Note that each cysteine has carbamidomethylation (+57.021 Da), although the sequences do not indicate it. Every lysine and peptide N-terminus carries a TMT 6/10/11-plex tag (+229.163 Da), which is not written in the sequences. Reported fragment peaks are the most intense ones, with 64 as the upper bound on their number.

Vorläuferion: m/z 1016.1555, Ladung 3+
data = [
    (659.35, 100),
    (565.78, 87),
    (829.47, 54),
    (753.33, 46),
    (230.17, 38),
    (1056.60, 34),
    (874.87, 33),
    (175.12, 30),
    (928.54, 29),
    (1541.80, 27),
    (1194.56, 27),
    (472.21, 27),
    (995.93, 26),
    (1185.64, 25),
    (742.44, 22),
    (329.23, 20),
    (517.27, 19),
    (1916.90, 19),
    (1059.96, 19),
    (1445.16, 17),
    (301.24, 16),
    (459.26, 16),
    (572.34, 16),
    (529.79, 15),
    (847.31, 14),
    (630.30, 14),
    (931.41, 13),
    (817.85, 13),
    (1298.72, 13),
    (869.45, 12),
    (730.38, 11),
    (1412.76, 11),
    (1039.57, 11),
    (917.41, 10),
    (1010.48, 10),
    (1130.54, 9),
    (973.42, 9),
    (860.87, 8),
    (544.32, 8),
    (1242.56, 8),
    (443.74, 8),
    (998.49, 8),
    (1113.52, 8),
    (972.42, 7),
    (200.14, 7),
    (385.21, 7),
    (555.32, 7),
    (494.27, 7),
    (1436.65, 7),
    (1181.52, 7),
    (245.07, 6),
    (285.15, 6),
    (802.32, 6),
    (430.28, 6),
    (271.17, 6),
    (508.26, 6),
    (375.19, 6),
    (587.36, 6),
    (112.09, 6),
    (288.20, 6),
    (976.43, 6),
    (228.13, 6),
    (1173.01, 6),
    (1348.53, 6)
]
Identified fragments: 175.12: y1 +R | 288.20: y2 +L | 459.26: y4 +GN | 572.34: y5 +I | 742.44: y7 +GI | 829.47: y8 +S | 928.54: y9 +V | 1056.60: y10 +Q | 1185.64: y11 +E | 1298.72: y12 +L | 1412.76: y13 +N | 1541.80: y14 +E | 1916.90: y17 +EMD | 1194.56: y21++ | 329.23: b1 +V | 430.28: b2 +T | 544.32: b3 +N | 659.35: b4 +D | 730.38: b5 +A | 443.74: b6++ +R | 508.26: b7++ +E | 1130.54: b8 +N(deam) | 565.78: b8++ | 630.30: b9++ +E | 753.33: b11++ +MD | 817.85: b12++ +E | 874.87: b13++ +N | 931.41: b14++ +L | 995.93: b15++ +E | 1059.96: b16++ +Q | 1181.52: b19++ +VSG | 271.17: y2-NH3 | 385.21: y3-NH3 | 555.32: y5-NH3 | 1039.57: y10-NH3 | 869.45: b6-NH3 | 998.49: b7-NH3 | 1113.52: b8-NH3 | 1242.56: b9-NH3 | 1173.01: b19-NH3++ | 301.24: a1 | 1010.48: precursor-NH3+++ | 200.14: int NL-CO | 228.13: int NL | 245.07: int EN(deam) | 285.15: int IGN | 472.21: int DARE | 112.09: R-NH3 immonium | 230.17: tag ion
Best hit: VTNDAREN(deam)EMDENLEQVSGIIGNLR - very high, 99%
Mods: deamidation on N8; Calculated mass: 3045.4876 Da; Precursor error: -14.1 ppm; Share of listed intensity explained: 87%; Bonds covered: 22 of 24; Protein: Synaptosomal-associated protein 25 (Snap25, P60879); Residues: 137-161; Protein's organism: Mus musculus; Neutral mass: 3045.445 Da; Residues whose order the peaks leave open: M10-D11, G22-N23

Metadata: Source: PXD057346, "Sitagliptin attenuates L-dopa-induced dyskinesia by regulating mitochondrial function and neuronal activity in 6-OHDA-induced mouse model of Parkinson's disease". The sample derives from Mus musculus. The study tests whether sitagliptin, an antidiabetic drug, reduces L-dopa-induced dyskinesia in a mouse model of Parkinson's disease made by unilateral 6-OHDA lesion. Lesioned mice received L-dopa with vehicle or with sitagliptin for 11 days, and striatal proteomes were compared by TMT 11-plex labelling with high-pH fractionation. Experimental condition: run type: fraction series; material: striatum; mixed conditions: vehicle + L-dopa and sitagliptin + L-dopa; fraction: fraction 09. Digest: trypsin. Peptides were fragmented with HCD and the spectra were recorded on Orbitrap Exploris 240.